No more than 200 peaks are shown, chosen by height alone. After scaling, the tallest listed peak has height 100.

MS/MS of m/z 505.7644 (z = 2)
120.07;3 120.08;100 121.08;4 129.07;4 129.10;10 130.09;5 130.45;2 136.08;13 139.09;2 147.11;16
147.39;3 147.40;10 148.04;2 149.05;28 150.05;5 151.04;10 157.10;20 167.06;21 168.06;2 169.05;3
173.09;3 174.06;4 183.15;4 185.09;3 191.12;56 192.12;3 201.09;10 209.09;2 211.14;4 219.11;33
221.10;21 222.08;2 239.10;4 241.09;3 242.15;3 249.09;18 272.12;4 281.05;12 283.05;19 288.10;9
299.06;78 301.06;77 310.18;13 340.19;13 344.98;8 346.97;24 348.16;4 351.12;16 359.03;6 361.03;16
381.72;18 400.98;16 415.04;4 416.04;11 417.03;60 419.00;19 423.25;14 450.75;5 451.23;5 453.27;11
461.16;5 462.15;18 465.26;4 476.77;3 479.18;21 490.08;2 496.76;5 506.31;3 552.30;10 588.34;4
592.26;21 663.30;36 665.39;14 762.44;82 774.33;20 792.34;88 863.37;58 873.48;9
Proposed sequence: M(+15.99)TPIELYK, probability 99%
PTMs: oxidation on M1; Monoisotopic mass: 1009.5154 Da; Precursor mass error: -1.2 ppm; Intensity explained: 18%; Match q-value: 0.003; Species: Trichoplusia ni; Neutral mass: 1009.514 Da; Cleavage: one end was not made by the enzyme; Order taken from the database: M1-T2, E5-L6
Interpreted peaks: 129.10 [y1-H2O] | 130.09 [y1-NH3] | 136.08 [Imm-Y] | 147.11 [y1] | 185.09 [b2-CH4SO] | 221.10 [a2] | 249.09 [b2] | 310.18 [y2] | 381.72 [y6++] | 496.76 [p-H2O++] | 552.30 [y4] | 665.39 [y5] | 762.44 [y6]

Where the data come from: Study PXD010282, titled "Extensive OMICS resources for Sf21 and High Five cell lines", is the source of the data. Species listed for the study: Spodoptera frugiperda and Trichoplusia ni. Experimental condition: strain: High Five; material: cells; extract: tryptic peptides, high pH reversed-phase prefractionated; method: MaxQuant Andromeda peak list, HCD FTMS. Peptides were produced with trypsin as the protease. Fragments with a clear isotope pattern were recalculated as singly charged ions.